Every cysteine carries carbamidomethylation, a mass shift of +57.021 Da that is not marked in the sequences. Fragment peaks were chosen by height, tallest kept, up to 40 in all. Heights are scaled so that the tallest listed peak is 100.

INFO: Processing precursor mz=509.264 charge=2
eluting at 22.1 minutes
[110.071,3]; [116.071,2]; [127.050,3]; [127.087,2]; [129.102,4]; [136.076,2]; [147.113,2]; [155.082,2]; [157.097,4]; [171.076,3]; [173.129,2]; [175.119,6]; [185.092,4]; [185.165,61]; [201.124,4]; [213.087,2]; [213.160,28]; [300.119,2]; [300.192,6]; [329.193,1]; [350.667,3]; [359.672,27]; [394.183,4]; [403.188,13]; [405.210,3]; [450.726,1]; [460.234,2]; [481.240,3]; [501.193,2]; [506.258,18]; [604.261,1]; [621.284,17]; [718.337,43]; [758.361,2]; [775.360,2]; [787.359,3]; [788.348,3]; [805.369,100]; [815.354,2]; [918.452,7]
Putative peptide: VISPDTTER
Certainty: 0.99
Formula: C42H72N12O17; Share of listed intensity explained: 91%; Taxon: Homo sapiens; Measured neutral mass: 1016.513 Da; Specificity: one end was not made by the enzyme; Stretches of unproven order: T7-E8
Annotation: 175.119 -> y1, 405.210 -> y3, 506.258 -> y4, 621.284 -> y5, 718.337 -> y6, 359.672 -> y6 2+, 805.369 -> y7, 403.188 -> y7 2+, 918.452 -> y8, 213.160 -> b2, 300.192 -> b3, 604.261 -> y5-NH3, 350.667 -> y6-H2O 2+, 787.359 -> y7-H2O, 788.348 -> y7-NH3, 394.183 -> y7-H2O 2+, 450.726 -> y8-H2O 2+, 185.165 -> a2, 157.097 -> internal SP-CO, 173.129 -> internal IS-CO, 185.092 -> internal SP, 201.124 -> internal IS, 213.087 -> internal PD, 300.119 -> internal SPD

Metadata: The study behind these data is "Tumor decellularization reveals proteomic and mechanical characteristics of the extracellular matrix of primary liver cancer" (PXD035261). The material is from Homo sapiens. Proteins were subjected to digestion with trypsin. MS/MS on Orbitrap Fusion Lumos, fragmentation by HCD.